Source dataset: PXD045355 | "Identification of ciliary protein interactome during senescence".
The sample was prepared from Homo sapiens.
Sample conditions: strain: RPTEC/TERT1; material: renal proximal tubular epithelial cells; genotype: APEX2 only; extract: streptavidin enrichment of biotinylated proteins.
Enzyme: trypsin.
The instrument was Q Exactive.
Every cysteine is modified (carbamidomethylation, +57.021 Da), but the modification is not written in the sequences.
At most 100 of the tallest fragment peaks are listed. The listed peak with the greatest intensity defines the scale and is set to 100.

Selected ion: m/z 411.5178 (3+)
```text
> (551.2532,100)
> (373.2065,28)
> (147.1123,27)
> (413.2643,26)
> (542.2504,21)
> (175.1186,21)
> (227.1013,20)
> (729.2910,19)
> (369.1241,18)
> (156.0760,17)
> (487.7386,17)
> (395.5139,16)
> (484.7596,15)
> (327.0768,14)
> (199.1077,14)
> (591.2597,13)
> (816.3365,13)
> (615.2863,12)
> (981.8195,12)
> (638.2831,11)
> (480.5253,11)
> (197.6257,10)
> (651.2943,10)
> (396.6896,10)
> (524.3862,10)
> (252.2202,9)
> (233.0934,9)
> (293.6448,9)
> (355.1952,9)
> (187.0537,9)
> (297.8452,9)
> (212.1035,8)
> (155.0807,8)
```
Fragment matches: y1 147.1123; y3 373.2065; y9 2+ 551.2532; y3-H2O 355.1952; y9-H2O 2+ 542.2504; a2 233.0934
Best match: MERPEGCPEK, 90%
Calculated mass: 1231.5325 Da | Matched intensity: 35% | Backbone bonds with an ion: 3 of 9 | Source protein: Tyrosine-protein kinase ABL1 (ABL1, P00519) | Organism: Homo sapiens | Stretches of unproven order: E2-C7, P8-E9